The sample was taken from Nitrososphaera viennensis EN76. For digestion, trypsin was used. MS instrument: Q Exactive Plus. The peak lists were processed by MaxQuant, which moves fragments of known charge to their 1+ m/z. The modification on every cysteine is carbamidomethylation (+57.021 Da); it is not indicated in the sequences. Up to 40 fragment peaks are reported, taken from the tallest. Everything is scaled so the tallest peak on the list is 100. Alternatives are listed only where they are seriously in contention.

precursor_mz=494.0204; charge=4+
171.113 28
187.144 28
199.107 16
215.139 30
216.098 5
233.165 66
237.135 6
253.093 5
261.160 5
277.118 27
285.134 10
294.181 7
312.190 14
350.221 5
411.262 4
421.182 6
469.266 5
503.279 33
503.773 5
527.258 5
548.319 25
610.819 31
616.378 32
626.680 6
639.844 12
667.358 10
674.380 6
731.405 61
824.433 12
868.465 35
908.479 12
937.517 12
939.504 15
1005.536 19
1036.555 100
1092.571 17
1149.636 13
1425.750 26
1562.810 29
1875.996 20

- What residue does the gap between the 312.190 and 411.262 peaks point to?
  The interval measures 99.072 and matches valine (V), residue mass 99.068.

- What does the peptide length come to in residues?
  17 residues.

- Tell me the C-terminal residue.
  Lysine, written K.

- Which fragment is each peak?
  y5 616.378, y6 731.405, y7 868.465, y8 939.504, y9 1036.555, y10 1149.636, y11²⁺ 639.844, y12 1425.750, y13 1562.810, y16 1875.996, b2 199.107, b3 312.190, b4 411.262, b5 548.319, b7 824.433, b8 937.517, b8²⁺ 469.266, b3-H2O 294.181, a2 171.113, int. TI-CO 187.144, int. TI 215.139, int. VH 237.135, int. HD 253.093, int. FE 277.118, int. HF 285.134, int. IVH 350.221, int. PAHD 421.182, int. HFEI 527.258

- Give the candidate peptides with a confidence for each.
  PTIVHFEIPAHDIERAK, probability 0.99

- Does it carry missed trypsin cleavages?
  1, C-terminal to R15.

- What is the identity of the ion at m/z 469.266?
  m/z 469.266: b8²⁺, the first 8 residues (PTIVHFEI), charge 2+.

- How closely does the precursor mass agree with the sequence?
  Against the calculated m/z of 494.0205, the error is -0.3 ppm.

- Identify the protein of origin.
  Putative glyoxalase/bleomycin resistance domain protein (NVIE_014480, A0A060HGD4), residues 4 to 20.